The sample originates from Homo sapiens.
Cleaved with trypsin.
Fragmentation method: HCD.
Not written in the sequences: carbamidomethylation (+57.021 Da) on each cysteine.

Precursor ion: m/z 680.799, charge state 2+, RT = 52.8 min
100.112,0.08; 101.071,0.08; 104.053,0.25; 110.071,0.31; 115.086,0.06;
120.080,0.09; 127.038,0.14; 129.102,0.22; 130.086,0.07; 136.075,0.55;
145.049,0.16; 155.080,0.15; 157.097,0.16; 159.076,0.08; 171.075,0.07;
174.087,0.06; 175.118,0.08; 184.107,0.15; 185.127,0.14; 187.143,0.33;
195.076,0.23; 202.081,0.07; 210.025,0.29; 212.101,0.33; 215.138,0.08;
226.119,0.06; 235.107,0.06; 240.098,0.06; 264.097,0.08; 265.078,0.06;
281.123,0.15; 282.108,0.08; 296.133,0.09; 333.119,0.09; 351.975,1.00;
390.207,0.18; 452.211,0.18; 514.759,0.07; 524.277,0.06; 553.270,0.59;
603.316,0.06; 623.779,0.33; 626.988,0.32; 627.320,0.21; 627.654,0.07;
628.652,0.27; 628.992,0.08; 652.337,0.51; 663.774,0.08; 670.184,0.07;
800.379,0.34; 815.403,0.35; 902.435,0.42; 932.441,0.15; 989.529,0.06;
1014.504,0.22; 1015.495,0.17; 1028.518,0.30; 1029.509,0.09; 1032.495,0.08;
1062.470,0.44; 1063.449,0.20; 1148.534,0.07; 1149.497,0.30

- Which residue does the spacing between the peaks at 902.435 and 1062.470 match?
  The spacing comes out at 160.035. That corresponds to cysteine (C) with carbamidomethylation, residue mass 160.031.

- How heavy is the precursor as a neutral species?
  With 1.00728 as the proton mass, (m/z − 1.00728) × 2 = 1359.583 Da.

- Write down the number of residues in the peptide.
  It contains 11 residues.

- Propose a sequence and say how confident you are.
  NPSCSYVYTNR 0.99

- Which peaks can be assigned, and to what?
  136.075	Imm-Y
175.118	y1
184.107	a2
195.076	b2-NH3
212.101	b2
281.123	b3-H2O
282.108	b3-NH3
390.207	y3
553.270	y4
623.779	y10++
652.337	y5
815.403	y6
902.435	y7
1062.470	y8
1149.497	y9

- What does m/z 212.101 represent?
  You are looking at b2 at m/z 212.101, which corresponds to the first 2 residues (NP), charge 1+.

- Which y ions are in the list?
  y1, y3, y4, y5, y6, y7, y8, y9 and y10.